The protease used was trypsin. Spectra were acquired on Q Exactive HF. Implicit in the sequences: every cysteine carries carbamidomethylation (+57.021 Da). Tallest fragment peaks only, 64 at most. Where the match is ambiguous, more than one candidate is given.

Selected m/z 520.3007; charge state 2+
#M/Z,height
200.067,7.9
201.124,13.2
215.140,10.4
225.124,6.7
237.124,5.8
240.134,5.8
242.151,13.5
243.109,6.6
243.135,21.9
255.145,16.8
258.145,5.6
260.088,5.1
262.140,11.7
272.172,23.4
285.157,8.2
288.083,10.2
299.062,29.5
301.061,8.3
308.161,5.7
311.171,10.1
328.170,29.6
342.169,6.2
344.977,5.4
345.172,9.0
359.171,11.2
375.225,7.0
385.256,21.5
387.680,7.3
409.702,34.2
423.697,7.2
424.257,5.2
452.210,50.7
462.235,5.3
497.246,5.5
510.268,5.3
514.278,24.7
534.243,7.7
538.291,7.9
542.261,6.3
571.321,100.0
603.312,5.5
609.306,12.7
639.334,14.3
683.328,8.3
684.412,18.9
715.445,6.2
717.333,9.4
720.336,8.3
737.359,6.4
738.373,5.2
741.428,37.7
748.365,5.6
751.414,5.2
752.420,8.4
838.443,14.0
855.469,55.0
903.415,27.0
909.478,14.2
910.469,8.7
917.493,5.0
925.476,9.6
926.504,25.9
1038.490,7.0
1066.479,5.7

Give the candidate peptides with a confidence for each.
LANGLGEIPR
Confidence: very strong

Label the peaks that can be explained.
y(2) +PR = 272.172 | y(3) +I = 385.256 | y(5) +GE = 571.321 | y(6) +L = 684.412 | y(7) +G = 741.428 | y(8) +N = 855.469 | y(9) +A = 926.504 | y(2)-NH3 = 255.145 | y(8)-NH3 = 838.443 | y(9)-NH3 = 909.478 | ANG internal = 243.109 | NGL internal = 285.157

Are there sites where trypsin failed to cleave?
Missed sites: 0.

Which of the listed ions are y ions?
y2, y3, y5, y6, y7, y8 and y9.

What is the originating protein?
Arylphorin (LOC113516268, Q24995), residues 282 to 291.